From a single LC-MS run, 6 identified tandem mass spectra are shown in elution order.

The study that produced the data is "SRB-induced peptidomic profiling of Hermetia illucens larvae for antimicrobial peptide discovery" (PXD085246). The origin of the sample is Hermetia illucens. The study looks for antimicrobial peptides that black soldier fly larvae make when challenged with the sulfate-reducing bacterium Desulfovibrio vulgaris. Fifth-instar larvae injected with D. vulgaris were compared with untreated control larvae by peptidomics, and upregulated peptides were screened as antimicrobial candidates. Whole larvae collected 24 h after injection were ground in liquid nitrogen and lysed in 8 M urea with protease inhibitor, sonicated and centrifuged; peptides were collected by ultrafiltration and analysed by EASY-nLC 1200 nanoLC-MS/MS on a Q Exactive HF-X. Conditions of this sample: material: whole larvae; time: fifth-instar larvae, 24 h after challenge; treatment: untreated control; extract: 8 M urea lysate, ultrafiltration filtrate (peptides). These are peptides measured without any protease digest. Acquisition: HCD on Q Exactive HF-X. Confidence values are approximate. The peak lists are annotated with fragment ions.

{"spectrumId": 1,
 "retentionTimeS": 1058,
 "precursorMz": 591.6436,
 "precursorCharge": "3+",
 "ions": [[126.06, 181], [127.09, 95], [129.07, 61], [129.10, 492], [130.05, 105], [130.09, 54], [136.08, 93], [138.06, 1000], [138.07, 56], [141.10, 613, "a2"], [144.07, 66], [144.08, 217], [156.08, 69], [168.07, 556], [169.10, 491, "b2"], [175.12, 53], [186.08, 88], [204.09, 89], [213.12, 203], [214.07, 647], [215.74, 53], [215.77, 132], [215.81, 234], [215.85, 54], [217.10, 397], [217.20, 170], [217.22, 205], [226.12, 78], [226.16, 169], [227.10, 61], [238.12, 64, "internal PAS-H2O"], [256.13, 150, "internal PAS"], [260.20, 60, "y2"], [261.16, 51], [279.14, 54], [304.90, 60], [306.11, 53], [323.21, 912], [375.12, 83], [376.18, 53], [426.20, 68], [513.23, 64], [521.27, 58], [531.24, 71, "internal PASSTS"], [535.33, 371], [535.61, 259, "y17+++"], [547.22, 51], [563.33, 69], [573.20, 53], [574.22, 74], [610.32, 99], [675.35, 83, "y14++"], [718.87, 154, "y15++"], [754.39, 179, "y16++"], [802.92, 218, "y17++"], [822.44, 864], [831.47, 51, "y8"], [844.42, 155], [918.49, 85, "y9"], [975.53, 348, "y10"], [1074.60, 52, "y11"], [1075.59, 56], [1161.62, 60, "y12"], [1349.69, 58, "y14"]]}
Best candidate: PAPASSTSVGSGSRSPSKL
Est. probability: 0.99

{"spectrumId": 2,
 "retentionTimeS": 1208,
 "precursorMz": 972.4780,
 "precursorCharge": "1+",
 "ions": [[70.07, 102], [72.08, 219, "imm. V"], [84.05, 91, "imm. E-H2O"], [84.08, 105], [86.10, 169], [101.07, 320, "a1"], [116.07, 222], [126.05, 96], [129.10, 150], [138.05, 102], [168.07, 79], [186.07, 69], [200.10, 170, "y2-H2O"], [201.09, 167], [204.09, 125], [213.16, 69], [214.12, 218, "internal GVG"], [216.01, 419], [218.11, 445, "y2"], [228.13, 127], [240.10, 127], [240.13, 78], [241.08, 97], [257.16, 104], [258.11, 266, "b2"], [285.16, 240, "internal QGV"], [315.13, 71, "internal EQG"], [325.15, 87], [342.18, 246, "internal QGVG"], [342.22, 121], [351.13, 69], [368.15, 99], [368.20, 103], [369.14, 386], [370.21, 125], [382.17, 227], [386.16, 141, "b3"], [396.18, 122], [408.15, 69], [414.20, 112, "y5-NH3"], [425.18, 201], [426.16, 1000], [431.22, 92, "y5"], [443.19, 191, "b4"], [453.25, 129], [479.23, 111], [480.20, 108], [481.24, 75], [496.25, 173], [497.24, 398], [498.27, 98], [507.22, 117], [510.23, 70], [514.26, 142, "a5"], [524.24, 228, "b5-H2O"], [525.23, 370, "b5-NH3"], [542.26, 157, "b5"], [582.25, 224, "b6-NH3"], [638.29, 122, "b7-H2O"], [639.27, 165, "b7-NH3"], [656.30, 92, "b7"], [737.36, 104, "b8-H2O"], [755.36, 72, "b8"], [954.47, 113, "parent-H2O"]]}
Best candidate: QEQGVGGVQA
Est. probability: 0.99

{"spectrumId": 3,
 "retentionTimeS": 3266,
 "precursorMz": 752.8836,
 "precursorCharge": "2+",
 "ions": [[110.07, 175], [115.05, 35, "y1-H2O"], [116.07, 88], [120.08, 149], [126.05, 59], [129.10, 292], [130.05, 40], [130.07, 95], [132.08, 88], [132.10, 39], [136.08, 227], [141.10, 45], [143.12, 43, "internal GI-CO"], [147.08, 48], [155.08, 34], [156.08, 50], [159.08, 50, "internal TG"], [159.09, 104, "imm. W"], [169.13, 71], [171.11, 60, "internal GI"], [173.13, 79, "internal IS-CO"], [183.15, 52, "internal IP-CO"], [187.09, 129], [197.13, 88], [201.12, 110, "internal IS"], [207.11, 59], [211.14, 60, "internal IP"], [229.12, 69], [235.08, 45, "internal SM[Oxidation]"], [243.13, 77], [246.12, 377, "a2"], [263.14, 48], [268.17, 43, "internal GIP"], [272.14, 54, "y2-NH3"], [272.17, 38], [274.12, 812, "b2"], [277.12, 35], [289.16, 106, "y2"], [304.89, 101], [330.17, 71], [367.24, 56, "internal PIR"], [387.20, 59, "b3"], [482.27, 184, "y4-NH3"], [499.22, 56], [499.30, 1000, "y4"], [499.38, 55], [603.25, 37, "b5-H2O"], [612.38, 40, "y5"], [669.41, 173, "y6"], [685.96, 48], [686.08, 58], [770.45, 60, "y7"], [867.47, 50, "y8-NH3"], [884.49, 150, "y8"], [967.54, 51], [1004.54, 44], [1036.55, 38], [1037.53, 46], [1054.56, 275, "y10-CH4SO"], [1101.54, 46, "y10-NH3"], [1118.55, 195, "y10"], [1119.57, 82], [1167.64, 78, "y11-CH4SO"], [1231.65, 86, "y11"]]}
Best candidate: SWISM[Oxidation]NTGIPIRN
Est. probability: 0.99

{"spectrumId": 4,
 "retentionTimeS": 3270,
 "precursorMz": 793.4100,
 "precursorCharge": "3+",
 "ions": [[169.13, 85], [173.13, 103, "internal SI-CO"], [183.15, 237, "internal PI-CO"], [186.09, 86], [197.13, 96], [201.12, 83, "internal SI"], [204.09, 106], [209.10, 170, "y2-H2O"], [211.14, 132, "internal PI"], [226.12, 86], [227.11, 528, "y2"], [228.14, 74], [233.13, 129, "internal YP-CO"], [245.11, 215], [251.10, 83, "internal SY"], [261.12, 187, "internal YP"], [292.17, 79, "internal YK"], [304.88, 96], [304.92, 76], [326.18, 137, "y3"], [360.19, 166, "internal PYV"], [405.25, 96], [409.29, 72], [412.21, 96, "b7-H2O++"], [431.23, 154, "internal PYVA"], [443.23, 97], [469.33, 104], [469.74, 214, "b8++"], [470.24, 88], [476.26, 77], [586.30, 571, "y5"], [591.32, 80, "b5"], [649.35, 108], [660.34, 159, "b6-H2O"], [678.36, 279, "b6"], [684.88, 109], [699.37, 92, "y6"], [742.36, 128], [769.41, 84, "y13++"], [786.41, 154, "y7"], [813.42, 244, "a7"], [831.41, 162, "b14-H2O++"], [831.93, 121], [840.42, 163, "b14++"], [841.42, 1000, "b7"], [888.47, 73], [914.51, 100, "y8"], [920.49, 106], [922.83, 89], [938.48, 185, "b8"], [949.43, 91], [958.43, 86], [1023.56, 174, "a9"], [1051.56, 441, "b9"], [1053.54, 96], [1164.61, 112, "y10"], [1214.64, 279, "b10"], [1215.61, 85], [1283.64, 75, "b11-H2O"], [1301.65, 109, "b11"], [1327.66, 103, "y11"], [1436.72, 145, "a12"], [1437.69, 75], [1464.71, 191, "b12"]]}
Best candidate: RVYTASYPIYSYKSIPYVAH
Est. probability: 0.99

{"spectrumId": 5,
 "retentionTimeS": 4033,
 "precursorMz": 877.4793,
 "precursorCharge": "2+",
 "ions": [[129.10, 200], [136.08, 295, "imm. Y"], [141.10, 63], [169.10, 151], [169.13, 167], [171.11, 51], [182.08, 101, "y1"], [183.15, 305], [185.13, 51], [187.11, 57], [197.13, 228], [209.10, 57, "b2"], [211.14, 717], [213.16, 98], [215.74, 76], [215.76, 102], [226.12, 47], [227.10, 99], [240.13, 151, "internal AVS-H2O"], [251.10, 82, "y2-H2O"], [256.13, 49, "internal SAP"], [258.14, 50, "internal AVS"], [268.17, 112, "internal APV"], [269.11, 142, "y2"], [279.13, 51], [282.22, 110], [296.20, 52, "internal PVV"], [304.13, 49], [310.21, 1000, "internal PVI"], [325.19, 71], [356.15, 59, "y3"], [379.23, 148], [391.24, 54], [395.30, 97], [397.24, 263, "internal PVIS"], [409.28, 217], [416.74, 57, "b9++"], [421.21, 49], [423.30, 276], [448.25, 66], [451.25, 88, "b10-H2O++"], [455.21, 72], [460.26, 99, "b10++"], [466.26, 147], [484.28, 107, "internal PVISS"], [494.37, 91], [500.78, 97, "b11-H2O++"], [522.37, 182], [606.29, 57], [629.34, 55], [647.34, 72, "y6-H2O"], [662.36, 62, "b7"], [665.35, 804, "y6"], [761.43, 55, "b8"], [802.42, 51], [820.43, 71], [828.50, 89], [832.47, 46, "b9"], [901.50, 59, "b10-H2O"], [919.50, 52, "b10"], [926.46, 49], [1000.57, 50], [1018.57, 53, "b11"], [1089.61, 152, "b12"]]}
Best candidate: HAVSAPVVASVAPVISSY
Est. probability: 0.99

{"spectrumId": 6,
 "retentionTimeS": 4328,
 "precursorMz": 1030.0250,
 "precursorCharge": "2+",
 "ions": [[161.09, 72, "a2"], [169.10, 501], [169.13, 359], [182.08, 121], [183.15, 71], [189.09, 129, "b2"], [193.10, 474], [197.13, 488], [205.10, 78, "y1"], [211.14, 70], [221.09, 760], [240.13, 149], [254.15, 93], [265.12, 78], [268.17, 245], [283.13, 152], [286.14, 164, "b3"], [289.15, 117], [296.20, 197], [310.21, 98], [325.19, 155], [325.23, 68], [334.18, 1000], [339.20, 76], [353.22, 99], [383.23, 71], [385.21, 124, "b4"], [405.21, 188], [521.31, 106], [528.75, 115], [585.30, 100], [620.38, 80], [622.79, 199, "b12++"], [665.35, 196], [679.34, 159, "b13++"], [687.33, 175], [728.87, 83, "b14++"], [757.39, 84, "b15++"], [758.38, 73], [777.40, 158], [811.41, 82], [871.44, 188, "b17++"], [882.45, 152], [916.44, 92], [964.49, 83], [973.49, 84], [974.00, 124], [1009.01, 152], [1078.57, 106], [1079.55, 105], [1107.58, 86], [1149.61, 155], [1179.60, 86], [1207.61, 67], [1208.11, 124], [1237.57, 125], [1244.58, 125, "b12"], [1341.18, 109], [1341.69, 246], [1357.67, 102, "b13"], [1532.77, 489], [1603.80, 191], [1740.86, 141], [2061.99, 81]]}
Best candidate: TSPVIGHGWGHDLVGLDLW
Est. probability: 0.90